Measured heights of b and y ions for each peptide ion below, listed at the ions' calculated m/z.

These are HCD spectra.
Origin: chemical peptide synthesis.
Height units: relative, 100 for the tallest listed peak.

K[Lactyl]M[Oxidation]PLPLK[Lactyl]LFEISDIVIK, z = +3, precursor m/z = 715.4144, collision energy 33
147.113	57	y1
260.197	32	y2
348.159	45	b2
359.265	24	y3
472.349	12	y4
484.778	47	b7^2
532.305	11	y9^2
541.320	13	b8^2
558.296	100	b4
587.376	16	y5
655.348	12	b5
674.408	53	y6
679.375	8	b10^2
768.432	39	b6
787.492	47	y7
916.535	68	y8
968.549	48	b7
1063.603	89	y9
1081.633	21	b8
1176.688	27	y10
1376.804	8	y11

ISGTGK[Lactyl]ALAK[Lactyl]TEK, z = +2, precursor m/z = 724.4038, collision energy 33
147.113	24	y1
201.123	17	b2
258.145	27	b3
276.155	13	y2
359.193	12	b4
377.203	30	y3
416.214	4	b5
436.248	26	b9^2
516.800	5	y8^2
577.319	30	y4
586.830	7	b11^2
648.356	51	y5
687.367	6	b7
761.440	54	y6
832.477	100	y7
1032.594	18	y8
1071.604	4	b10
1089.615	51	y9
1190.663	6	y10
1247.684	26	y11
1334.716	20	y12

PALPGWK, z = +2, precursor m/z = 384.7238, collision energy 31
147.113	20	y1
169.097	92	b2
244.137	1	y4^2
282.181	22	b3
300.679	1	y5^2
333.192	11	y2
336.197	1	y6^2
390.214	8	y3
436.255	5	b5
487.266	100	y4
600.350	39	y5
622.335	2	b6
671.388	50	y6

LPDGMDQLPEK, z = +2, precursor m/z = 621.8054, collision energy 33
147.113	23	y1
211.144	11	b2
276.155	11	y2
326.171	4	b3
373.208	71	y3
383.193	2	b4
486.292	9	y4
565.263	100	y10^2
614.351	9	y5
629.260	3	b6
729.378	17	y6
757.319	15	b7
860.418	6	y7
870.403	3	b8
917.440	37	y8
1032.467	65	y9
1129.519	22	y10

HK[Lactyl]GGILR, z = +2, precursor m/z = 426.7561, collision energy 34
175.119	100	y1
288.203	16	y2
401.287	23	y3
458.309	5	y4
515.330	7	y5

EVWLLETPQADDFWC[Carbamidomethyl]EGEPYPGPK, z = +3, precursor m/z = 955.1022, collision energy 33
147.113	22	y1
229.118	37	b2
244.166	19	y2
301.187	12	y3
398.240	100	y4
415.198	29	b3
528.282	16	b4
561.303	11	y5
658.356	50	y6
844.420	38	y8
973.463	15	y9
1133.493	31	y10

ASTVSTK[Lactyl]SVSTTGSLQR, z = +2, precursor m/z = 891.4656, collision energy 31
159.076	5	b2
175.119	32	y1
260.124	16	b3
303.178	8	y2
359.193	8	b4
416.262	6	y3
446.225	6	b5
503.294	5	y4
560.315	26	y5
561.288	1	b11^2
618.333	1	y11^2
640.322	4	b13^2
661.363	29	y6
712.373	2	y13^2
747.388	2	b7
762.410	30	y7
812.431	5	y15^2
849.442	99	y8
933.489	4	b9
948.511	31	y9
1035.543	100	y10
1235.659	32	y11
1336.707	20	y12
1423.739	66	y13
1522.807	1	y14

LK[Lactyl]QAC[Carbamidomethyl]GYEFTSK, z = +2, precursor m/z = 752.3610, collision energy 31
147.113	39	y1
234.145	19	y2
314.207	100	b2
335.193	28	y3
442.266	14	b3
482.261	31	y4
496.213	7	y8^2
513.303	1	b4
611.304	7	y5
695.819	8	y11^2
730.355	3	b6
774.367	5	y6
831.388	15	y7
991.419	2	y8
1022.461	6	b8
1062.456	4	y9
1357.609	5	b11
1390.631	2	y11

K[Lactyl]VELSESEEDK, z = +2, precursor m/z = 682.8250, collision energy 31
147.113	100	y1
262.140	38	y2
300.192	93	b2
391.182	18	y3
429.234	48	b3
468.711	4	y8^2
520.225	11	y4
533.233	5	y9^2
542.318	15	b4
582.767	4	y10^2
607.257	25	y5
609.772	4	b10^2
736.300	16	y6
823.332	43	y7
936.416	65	y8
974.468	7	b8
1065.458	95	y9
1103.510	3	b9
1164.527	17	y10

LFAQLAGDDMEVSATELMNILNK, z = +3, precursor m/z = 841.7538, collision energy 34
147.113	45	y1
261.156	100	y2
261.160	100	b2
332.197	34	b3
374.240	64	y3
460.255	30	b4
487.324	17	y4
601.367	47	y5
732.407	43	y6
845.491	41	y7
1075.582	37	y9
1191.535	22	b11
1233.651	28	y11